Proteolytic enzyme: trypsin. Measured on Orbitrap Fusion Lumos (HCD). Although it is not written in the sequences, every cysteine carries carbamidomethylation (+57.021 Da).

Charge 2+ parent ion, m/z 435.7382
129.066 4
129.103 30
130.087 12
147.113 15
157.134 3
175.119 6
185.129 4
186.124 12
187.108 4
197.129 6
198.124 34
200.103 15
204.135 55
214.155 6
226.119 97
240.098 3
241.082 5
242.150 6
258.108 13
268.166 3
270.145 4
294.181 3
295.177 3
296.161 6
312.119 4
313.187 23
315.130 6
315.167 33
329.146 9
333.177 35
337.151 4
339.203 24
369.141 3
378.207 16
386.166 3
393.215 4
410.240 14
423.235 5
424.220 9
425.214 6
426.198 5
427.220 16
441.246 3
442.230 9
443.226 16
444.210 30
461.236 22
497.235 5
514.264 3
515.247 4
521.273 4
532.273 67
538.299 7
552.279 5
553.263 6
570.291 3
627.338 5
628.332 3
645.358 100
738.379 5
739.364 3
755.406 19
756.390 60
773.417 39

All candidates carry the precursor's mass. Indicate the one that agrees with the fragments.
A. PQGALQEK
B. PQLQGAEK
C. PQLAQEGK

C, peptide PQLAQEGK. b and y ions that find a matching peak: 4 for A, 6 for B and 11 for C.

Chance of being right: 99%
Explained peaks: 645.358 y6, 226.119 b2, 532.273 y5, 756.390 y7-NH3, 204.135 y2, 773.417 y7, 333.177 y3, 198.124 a2, 315.167 y3-H2O, 129.103 y1-H2O, 444.210 y4-NH3, 339.203 b3, 313.187 QLA internal, 461.236 y4, 755.406 y7-H2O, 427.220 p-NH3^2, 443.226 y4-H2O, 378.207 y7-H2O^2, 147.113 y1, 200.103 AQ internal, 410.240 b4, 258.108 QE internal, 186.124 y2-H2O, 130.087 y1-NH3, 329.146 AQE internal, 442.230 LAQE internal, 538.299 b5, 242.150 QL internal, 214.155 QL-CO internal, 315.130 QEG internal, 521.273 b5-NH3, 185.129 LA internal, 515.247 y5-NH3, 187.108 y2-NH3, 393.215 b4-NH3, 628.332 y6-NH3, 514.264 y5-H2O, 386.166 AQEG internal, 441.246 QLAQ internal, 240.098 QE-H2O internal, 157.134 LA-CO internal